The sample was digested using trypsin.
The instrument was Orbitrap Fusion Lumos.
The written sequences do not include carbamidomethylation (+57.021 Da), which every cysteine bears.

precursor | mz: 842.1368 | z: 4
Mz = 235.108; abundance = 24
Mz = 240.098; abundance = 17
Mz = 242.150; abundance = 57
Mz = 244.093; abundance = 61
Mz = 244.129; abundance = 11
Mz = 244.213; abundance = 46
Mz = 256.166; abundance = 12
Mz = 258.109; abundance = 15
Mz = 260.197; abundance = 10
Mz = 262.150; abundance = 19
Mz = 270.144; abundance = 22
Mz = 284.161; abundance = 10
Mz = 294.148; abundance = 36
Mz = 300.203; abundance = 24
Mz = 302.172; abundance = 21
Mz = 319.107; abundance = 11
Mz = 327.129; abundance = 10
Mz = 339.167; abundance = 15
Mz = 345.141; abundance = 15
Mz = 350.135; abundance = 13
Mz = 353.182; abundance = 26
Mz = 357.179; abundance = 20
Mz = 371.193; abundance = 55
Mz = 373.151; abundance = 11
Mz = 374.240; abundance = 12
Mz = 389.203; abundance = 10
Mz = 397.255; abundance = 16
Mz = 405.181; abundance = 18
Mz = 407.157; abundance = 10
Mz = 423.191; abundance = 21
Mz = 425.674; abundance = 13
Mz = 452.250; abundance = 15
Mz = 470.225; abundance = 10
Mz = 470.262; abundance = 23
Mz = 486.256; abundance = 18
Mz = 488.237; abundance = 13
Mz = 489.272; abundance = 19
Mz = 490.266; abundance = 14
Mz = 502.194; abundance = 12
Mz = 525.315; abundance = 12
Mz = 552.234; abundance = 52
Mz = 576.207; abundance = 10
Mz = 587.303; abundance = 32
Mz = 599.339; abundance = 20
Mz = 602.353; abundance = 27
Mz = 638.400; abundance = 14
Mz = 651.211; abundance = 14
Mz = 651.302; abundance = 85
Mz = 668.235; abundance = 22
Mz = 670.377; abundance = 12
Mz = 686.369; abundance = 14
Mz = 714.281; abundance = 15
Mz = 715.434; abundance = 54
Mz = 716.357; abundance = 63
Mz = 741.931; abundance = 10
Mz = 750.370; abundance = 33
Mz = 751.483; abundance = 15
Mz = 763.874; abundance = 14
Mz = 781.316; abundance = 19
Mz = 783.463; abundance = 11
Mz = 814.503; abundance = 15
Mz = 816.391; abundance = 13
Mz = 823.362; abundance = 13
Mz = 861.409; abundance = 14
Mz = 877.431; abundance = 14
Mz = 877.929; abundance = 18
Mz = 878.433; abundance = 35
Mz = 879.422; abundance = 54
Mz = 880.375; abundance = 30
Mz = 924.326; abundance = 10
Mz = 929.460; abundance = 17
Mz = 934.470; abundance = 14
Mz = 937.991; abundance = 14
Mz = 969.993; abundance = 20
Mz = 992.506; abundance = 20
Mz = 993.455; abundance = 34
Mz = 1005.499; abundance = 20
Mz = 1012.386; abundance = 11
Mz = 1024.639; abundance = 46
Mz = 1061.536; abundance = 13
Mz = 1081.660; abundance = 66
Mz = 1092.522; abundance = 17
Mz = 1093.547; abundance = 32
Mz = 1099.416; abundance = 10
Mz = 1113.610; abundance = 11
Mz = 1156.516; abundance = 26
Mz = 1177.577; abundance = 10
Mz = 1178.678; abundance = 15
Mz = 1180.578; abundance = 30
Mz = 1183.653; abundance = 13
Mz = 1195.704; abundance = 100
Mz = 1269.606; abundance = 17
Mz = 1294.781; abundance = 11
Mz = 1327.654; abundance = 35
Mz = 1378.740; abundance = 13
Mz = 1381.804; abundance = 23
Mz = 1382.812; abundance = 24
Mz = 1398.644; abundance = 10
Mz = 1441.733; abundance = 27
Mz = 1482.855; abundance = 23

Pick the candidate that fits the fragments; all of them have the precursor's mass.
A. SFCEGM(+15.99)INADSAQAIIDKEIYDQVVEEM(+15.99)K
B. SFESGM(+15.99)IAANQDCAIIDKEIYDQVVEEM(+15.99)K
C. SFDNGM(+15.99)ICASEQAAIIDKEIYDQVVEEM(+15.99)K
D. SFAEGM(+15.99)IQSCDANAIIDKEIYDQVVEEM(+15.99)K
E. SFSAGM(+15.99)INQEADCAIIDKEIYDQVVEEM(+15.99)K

Select C (SFDNGM(+15.99)ICASEQAAIIDKEIYDQVVEEM(+15.99)K). Matched ions (b and y): 15 for A, 15 for B, 21 for C, 16 for D and 15 for E.

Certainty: 99%
Assignments:
651.302	y(5)
552.234	y(4)
294.148	y(2)
878.433	y(7)
993.455	y(8)
750.370	y(6)
587.303	y(5)-64
1156.516	y(9)
235.108	b(2)
668.235	b(6)
423.191	y(3)
969.993	y(16)^2
781.316	b(7)
877.929	y(14)^2
405.181	y(3)-18
486.256	internal IDKE
1092.522	y(9)-64
929.460	y(8)-64
1269.606	y(10)
345.141	internal SEQ
686.369	y(6)-64
861.409	y(7)-17
651.211	b(6)-17
934.470	y(15)^2
937.991	y(16)-64^2
763.874	y(12)^2
488.237	y(4)-64
350.135	b(3)
256.166	internal AAI
319.107	internal NGM(+15.99)
1012.386	b(9)
1099.416	b(10)
924.326	b(8)-17
407.157	internal YDQ
1177.577	y(20)^2
1398.644	y(11)
327.129	internal SEQ-18
Looks chimeric with: TVTSVNGPLVILDNIK (2+, m/z 841.99): y(2) 260.197, b(3) 302.172, y(3) 374.240, b(4) 389.203, y(5) 602.353, y(6) 715.434, y(7) 814.503, y(9) 1024.639, y(10) 1081.660, y(11) 1195.704, y(12) 1294.781, y(13) 1381.804, y(14) 1482.855